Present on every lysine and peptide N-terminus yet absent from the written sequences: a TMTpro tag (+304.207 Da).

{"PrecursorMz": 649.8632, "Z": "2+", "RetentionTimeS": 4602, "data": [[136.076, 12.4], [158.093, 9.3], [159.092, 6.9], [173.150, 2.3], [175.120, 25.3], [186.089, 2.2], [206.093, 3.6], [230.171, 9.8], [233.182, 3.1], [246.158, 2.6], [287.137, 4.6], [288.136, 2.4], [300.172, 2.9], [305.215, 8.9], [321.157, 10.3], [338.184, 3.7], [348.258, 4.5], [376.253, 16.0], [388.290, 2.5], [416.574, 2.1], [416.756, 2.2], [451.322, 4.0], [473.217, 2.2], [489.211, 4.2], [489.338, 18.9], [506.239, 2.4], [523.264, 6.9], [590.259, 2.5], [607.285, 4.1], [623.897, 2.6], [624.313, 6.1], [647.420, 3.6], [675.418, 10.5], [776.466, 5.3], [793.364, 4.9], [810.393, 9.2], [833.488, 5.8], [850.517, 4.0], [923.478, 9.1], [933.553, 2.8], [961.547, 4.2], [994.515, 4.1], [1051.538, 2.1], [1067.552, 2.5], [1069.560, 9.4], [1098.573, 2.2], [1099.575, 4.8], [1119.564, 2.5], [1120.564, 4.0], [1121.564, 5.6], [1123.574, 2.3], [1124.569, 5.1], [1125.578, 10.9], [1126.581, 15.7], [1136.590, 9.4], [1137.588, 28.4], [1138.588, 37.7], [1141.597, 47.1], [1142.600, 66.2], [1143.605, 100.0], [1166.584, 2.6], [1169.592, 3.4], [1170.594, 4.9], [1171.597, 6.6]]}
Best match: ALWTGQYR
Estimated probability: 99%
Precursor error: +1.1 ppm
Explained intensity: 31%
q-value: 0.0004
From protein: Ubiquitin carboxyl-terminal hydrolase 8 (Usp8, Q80U87)
Protein positions: 798-805
Taxon: Mus musculus
Order not fixed by the main ion series: none
Labelled peaks:
m/z 136.076: imm(Y)
m/z 158.093: y_1-17
m/z 159.092: imm(W)
m/z 175.120: y_1
m/z 287.137: int(TGQ)
m/z 305.215: whole tag
m/z 321.157: y_2-17
m/z 338.184: y_2
m/z 348.258: a_1
m/z 376.253: b_1
m/z 473.217: int(WTGQ)
m/z 489.338: b_2
m/z 506.239: y_4-17
m/z 523.264: y_4
m/z 607.285: y_5-17
m/z 624.313: y_5
m/z 647.420: a_3
m/z 675.418: b_3
m/z 776.466: b_4
m/z 793.364: y_6-17
m/z 810.393: y_6
m/z 833.488: b_5
m/z 923.478: y_7
m/z 933.553: a_6
m/z 961.547: b_6

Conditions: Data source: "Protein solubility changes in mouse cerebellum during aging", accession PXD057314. The analysed material came from Mus musculus. Recorded for this sample: run type: fraction series; material: cerebellum; fraction: 20. Protein digestion was performed with trypsin. Data were collected with HCD fragmentation on Orbitrap Exploris 480.